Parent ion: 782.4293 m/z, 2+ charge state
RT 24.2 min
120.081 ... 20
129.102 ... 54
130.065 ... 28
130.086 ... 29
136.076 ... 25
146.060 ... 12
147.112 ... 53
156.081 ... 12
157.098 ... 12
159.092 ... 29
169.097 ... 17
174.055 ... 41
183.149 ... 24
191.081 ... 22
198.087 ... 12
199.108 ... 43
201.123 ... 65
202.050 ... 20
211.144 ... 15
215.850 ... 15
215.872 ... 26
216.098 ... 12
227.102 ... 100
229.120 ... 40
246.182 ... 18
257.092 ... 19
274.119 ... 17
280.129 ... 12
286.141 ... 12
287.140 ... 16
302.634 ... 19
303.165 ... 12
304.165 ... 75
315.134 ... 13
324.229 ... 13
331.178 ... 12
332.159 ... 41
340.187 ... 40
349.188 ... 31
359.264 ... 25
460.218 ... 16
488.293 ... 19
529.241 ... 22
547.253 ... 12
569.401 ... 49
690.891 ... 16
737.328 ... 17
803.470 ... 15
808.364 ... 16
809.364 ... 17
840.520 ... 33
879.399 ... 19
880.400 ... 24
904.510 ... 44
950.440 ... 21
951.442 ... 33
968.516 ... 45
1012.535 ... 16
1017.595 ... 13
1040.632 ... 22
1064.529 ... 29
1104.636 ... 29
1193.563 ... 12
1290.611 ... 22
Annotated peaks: y1-H2O = 129.10 | y1-NH3 = 130.09 | y1 = 147.11 | imm(W) = 159.09 | a1 = 191.08 | y2 = 246.18 | a2 = 304.17 | internal-PIL = 324.23 | b2 = 332.16 | y3 = 359.26 | b3 = 460.22 | b4-H2O = 529.24 | b4 = 547.25 | y5 = 569.40 | y7 = 803.47 | y8-CH4SO = 840.52 | y8 = 904.51 | y9 = 1017.60 | y10-CH4SO = 1040.63 | y10 = 1104.64
Best hit: W[+31.9898]LQSITSM[+15.9949]PILVK
Confidence: fairly confident, 90%
Modifications: dioxidation on W1 and oxidation on M8; Chemical formula: C71H118N16O21S; Calculated monoisotopic mass: 1562.8378 Da; Share of listed intensity explained: 37%; Bonds covered: 9 of 12; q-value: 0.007; From protein: (S)-2-hydroxy-acid oxidase (LOC100842068, I1GMI4); Species: Brachypodium distachyon; Precursor neutral mass: 1562.844 Da

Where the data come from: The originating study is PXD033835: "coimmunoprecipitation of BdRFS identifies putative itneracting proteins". The sample material stems from Brachypodium distachyon. Experimental condition: material: leaf; health: healthy; extract: co-immunoprecipitation eluate, in-gel trypsin digest. The digesting enzyme was trypsin. Mass spectrometer: Q Exactive HF. Fragmentation method: HCD.